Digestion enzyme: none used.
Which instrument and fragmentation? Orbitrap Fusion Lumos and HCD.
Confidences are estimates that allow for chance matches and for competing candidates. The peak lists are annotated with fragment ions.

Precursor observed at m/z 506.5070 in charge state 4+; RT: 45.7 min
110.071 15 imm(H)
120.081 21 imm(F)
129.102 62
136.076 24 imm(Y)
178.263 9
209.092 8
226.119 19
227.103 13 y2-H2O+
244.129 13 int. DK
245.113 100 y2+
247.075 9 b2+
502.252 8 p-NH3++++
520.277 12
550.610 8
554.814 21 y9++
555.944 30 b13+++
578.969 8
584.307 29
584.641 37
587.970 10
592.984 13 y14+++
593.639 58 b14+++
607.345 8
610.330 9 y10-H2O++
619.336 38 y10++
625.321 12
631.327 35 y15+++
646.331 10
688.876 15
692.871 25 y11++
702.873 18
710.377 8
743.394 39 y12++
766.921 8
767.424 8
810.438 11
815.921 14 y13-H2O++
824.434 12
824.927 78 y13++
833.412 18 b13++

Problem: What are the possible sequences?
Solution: MDKYTFELSRRTHLPE
Confidence in the match: high, 99%

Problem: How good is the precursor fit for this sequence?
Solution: A theoretical m/z of 506.5071 puts the error at -0.2 ppm.

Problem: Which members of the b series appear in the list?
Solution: b2, b13 and b14.

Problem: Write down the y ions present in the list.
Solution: y2, y9, y10, y11, y12, y13, y14 and y15.

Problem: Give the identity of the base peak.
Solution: m/z 245.113 is labelled y2+, which refers to the last 2 residues (PE), charge 1+.